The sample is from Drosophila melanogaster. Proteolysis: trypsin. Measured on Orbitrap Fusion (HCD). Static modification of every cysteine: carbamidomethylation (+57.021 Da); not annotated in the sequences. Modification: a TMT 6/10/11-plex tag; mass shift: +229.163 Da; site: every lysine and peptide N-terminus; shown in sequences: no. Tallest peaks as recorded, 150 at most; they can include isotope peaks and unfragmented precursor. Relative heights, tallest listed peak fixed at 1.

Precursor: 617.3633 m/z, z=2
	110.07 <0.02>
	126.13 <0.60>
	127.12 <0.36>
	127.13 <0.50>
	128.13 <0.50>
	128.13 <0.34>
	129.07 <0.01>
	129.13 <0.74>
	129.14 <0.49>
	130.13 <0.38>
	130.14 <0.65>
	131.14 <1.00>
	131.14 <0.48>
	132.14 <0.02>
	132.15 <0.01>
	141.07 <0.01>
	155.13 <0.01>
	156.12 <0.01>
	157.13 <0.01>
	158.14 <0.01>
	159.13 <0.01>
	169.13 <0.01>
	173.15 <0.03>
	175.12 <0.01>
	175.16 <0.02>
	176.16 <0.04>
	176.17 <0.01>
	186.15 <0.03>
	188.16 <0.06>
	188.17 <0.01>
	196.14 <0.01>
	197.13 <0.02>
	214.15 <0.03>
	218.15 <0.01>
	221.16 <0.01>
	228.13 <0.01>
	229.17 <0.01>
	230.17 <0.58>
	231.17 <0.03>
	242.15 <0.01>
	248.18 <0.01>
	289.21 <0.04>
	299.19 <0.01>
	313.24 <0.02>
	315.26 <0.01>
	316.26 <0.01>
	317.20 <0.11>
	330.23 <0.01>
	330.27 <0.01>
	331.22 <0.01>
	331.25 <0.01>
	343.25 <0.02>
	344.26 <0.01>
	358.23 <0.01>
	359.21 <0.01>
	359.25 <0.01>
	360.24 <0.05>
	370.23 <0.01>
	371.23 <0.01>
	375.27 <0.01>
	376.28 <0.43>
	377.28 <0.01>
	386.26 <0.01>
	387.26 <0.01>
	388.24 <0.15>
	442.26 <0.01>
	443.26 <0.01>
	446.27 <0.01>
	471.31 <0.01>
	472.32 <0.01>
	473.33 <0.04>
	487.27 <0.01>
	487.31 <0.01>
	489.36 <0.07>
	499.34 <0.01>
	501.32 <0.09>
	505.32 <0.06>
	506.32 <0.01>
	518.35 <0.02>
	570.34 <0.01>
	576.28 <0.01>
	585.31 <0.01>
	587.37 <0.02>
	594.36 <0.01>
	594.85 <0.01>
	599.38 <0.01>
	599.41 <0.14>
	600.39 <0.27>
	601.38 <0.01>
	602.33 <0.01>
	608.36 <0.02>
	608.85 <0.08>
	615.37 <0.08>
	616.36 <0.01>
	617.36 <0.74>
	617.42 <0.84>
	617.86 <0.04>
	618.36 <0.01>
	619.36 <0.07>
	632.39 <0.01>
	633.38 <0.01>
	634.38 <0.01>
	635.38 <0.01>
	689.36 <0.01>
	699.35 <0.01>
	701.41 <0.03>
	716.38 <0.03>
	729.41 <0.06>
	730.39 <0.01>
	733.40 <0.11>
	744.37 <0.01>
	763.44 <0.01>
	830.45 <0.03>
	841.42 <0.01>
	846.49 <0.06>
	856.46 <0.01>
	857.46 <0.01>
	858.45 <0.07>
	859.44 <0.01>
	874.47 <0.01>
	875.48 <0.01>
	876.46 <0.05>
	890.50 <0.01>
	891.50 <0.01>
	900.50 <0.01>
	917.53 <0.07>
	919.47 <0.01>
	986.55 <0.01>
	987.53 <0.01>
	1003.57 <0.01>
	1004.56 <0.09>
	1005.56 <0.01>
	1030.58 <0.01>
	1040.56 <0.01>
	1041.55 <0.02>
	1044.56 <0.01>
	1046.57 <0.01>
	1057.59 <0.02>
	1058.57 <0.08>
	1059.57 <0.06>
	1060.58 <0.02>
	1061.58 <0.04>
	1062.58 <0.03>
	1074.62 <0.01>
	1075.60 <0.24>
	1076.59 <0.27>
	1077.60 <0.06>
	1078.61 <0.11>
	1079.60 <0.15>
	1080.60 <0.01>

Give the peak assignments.
126.13 → reporter
127.12 → reporter
127.13 → reporter
128.13 → reporter
128.13 → reporter
129.13 → reporter
129.14 → reporter
130.13 → reporter
130.14 → reporter
131.14 → reporter
131.14 → reporter
132.14 → reporter isotope
132.15 → reporter isotope
230.17 → cleaved tag
231.17 → cleaved tag isotope
289.21 → a1
317.20 → b1
359.25 → y1-NH3
360.24 → a2
370.23 → b2-H2O
376.28 → y1
377.28 → y1 isotope
388.24 → b2
473.33 → a3
487.31 → y2-H2O
501.32 → b3
505.32 → y2
506.32 → y2 isotope
587.37 → a4
602.33 → y3-NH3
608.36 → precursor-H2O++
608.85 → precursor-NH3++
615.37 → b4
617.36 → precursor++
617.86 → precursor++ isotope
619.36 → y3
701.41 → a5
716.38 → y4-NH3
729.41 → b5
733.40 → y4
830.45 → a6
841.42 → b6-NH3
846.49 → y5
858.45 → b6
900.50 → y6-NH3
917.53 → y6

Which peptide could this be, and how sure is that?
  SALNNEK | 99%

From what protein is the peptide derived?
Protein clueless (clu, A1ZAB5), residues 1289 to 1295.

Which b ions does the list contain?
b1, b2, b3, b4, b5 and b6.

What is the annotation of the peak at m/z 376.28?
mz=376.28; ion=y1; description=the last residue (K), charge 1+